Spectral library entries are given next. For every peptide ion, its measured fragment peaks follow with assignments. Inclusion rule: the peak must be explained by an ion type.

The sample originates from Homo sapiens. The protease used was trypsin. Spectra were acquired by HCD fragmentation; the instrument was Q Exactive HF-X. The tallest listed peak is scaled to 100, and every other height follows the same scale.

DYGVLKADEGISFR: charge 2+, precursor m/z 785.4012
{336.1185, 100} <b3>
{894.4290, 74} <y8>
{1022.5274, 55} <y9>
{129.1023, 48} <internal GV-CO>
{1135.6100, 48} <y10>
{435.1870, 39} <b4>
{251.1020, 28} <a2>
{407.1919, 28} <a4>
{708.3668, 27} <y6>
{279.0970, 27} <b2>
{823.3915, 25} <y7>
{242.1857, 23} <internal LK>
{727.8855, 19} <y13(2+)>
{175.1187, 19} <y1>
{511.7671, 18} <y9(2+)>
{646.3547, 17} <y12(2+)>
{568.3095, 17} <y10(2+)>
{579.3239, 15} <y5>
{409.2188, 9} <y3>
{548.2694, 8} <b5>
{320.1607, 7} <internal YGV>
{1291.7024, 7} <y12>
{136.0751, 7} <imm(Y)>
{747.4041, 6} <b7>
{120.0811, 6} <imm(F)>
{862.4262, 5} <b8>
{157.0967, 4} <internal GV>
{520.2751, 4} <a5>
{617.8429, 4} <y11(2+)>
{322.1865, 3} <y2>
{392.1908, 3} <y3-NH3>
{1005.4946, 3} <y9-NH3>
{270.1797, 3} <internal GVL>
{503.2510, 3} <y9-NH3(2+)>
{158.0918, 3} <y1-NH3>
Match confidence: 99%